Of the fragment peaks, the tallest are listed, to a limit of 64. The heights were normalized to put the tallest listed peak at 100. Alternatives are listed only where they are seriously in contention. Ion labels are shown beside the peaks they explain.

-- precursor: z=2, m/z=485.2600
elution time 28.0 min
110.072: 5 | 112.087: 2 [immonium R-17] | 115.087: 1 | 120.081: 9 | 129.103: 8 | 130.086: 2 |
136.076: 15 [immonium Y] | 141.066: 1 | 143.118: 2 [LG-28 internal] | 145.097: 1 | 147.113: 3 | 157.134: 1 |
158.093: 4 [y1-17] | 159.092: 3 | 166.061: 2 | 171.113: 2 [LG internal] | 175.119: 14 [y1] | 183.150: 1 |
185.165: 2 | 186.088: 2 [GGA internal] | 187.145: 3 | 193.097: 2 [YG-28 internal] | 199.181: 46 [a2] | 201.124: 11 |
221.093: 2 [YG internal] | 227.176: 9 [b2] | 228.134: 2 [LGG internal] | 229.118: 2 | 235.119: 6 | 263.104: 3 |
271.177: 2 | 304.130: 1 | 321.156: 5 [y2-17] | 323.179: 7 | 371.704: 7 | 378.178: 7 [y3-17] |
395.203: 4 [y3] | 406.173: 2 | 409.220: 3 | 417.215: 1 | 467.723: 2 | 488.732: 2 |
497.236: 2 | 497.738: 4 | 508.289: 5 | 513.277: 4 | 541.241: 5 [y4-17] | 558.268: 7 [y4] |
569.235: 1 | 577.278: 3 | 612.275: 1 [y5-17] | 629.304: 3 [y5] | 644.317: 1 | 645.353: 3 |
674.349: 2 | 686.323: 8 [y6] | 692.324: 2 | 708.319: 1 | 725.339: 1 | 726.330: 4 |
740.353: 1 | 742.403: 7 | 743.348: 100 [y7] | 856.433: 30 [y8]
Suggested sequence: ILGGAYGYR
Match confidence: almost certain
Error: -2.6 ppm; Bond coverage: 7 of 8; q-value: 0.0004; Neutral mass: 968.505 Da; Order not fixed by the main ion series: G7-Y8

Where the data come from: The sample was digested using trypsin. Acquired with HCD fragmentation.